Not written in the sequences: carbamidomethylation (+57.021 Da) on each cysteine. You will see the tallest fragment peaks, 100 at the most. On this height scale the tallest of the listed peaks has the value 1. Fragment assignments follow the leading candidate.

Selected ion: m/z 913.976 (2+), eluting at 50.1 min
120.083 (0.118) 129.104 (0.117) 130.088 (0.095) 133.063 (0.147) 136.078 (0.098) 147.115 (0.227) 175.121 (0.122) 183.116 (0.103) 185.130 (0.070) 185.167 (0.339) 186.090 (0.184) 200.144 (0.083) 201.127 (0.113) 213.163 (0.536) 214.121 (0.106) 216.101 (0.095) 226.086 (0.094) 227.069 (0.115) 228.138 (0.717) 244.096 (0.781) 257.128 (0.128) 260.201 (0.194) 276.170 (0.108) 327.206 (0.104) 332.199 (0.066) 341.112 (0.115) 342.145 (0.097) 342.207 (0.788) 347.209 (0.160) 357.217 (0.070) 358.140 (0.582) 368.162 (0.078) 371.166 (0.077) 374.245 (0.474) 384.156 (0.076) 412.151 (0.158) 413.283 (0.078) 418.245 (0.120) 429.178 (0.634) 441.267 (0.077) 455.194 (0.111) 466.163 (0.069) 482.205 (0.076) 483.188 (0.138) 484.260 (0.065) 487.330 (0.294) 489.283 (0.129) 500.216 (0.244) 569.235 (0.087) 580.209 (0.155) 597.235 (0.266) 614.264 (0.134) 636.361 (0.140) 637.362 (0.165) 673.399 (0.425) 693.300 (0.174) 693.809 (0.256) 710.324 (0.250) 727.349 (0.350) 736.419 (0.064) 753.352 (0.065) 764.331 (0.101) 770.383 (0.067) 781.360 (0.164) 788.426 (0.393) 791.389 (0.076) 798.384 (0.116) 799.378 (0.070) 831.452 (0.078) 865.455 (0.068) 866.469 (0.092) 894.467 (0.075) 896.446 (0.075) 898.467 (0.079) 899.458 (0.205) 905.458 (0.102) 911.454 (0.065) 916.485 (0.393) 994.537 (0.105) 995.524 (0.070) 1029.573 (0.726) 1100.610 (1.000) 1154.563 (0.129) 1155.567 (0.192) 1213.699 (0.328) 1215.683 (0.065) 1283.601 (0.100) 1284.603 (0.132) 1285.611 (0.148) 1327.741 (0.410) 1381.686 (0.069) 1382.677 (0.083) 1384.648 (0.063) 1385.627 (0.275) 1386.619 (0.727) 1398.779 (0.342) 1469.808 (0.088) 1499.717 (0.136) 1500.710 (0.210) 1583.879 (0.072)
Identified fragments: {"y1 +K": 147.115, "y2 +L": 260.201, "y3 +N": 374.245, "y4 +I": 487.330, "y6 +GE": 673.399, "y7 +N[Deamidated]": 788.426, "y8 +Q": 916.485, "y9 +L": 1029.573, "y10 +A": 1100.610, "y11 +L": 1213.699, "y12 +N": 1327.741, "y13 +A": 1398.779, "y14 +A": 1469.808, "y15 +N": 1583.879, "b2 +DQ": 244.096, "b3 +N": 358.140, "b4 +A": 429.178, "b5 +A": 500.216, "b6 +N": 614.264, "b7 +L": 727.349, "b8 +A": 798.384, "b11 +LQN[Deamidated]": 1154.563, "y1-H2O": 129.104, "y1-NH3": 130.088, "y3-NH3": 357.217, "y8-H2O": 898.467, "y8-NH3": 899.458, "b2-H2O": 226.086, "b2-NH3": 227.069, "b3-NH3": 341.112, "b4-NH3": 412.151, "b5-H2O": 482.205, "b5-NH3": 483.188, "b6-NH3": 597.235, "b7-NH3": 710.324, "b8-NH3": 781.360, "a2": 216.101, "precursor-NH3²⁺": 905.458, "int LA": 185.130, "int NA": 186.090, "int NL-CO": 200.144, "int NL": 228.138, "int NAA": 257.128}
Best match: DQNAANLALQN[Deamidated]GEINLK (99%)
Intensity explained: 59% | Cleavages seen: 14 of 16

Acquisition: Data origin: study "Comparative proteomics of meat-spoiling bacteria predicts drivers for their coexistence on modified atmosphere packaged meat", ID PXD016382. The digesting enzyme was trypsin. Note that the data were acquired on Q Exactive HF-X with HCD fragmentation.